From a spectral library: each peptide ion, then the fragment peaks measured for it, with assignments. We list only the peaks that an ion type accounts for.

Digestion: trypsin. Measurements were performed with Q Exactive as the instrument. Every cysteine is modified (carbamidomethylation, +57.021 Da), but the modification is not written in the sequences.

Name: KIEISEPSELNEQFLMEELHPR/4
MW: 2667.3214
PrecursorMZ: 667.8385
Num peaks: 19
255.145 7 y2-NH3
272.172 100 y2
296.124 18 int. SEP-H2O
314.135 14 int. SEP
338.207 27 int. IEI-H2O
356.218 28 int. IEI
371.229 8 b3
372.151 16 int. NEQ
409.231 40 y3
484.311 10 b4
522.314 22 y4
651.357 25 y5
672.394 6 a6
700.388 49 b6
780.401 53 y6
911.441 67 y7
1013.513 22 b9
1024.524 38 y8
1171.592 31 y9
Confidence: very strong